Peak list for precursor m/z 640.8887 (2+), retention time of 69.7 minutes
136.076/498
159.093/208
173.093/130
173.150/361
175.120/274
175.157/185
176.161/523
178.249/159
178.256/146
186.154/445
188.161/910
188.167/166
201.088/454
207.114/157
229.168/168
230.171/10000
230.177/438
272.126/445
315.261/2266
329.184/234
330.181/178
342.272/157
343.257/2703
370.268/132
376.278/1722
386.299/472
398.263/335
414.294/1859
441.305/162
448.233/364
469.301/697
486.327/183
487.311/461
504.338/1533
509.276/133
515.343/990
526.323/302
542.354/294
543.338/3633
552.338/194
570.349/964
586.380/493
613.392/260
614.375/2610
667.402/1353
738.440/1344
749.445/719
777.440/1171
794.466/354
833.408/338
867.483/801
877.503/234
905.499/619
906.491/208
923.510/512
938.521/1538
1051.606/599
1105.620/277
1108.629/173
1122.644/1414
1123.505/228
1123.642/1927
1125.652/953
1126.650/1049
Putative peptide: (+229.16)-LAEAYQK(+229.16) (99%)
Elemental formula: C53[13C]8H99N11[15N]2O16 | Monoisotopic mass: 1279.7542 Da | Precursor error: +6.8 ppm | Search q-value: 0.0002 | From protein: Acetyl-coenzyme A carboxylase carboxyl transferase subunit beta (accD, B8FTK7) | Residues: 117-123 | Neutral mass: 1279.763 Da
Labelled peaks: immonium Y at 136.076, AE-CO internal at 173.093, AE internal at 201.088, tag ion at 230.171, AEA internal at 272.126, a1 at 315.261, b1 at 343.257, y1 at 376.278, a2 at 386.299, b2 at 414.294, y2-H2O at 486.327, y2-NH3 at 487.311, y2 at 504.338, a3 at 515.343, b3 at 543.338, a4 at 586.380, b4 at 614.375, y3 at 667.402, y4 at 738.440, a5 at 749.445, b5 at 777.440, y5 at 867.483, a6 at 877.503, b6 at 905.499, y6 at 938.521

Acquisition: Sample: Desulfitobacterium hafniense DCB-2. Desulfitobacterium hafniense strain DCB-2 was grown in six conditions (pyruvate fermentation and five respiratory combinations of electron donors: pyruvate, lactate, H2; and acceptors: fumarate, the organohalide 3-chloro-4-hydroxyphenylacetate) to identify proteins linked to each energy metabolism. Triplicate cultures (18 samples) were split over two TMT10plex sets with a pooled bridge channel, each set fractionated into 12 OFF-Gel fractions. Experimental condition: strain: DCB-2; material: cells; extract: OFF-Gel peptide fraction; fraction: 07. Protein cleavage by trypsin. Spectra from Orbitrap Fusion Lumos, fragmentation method HCD.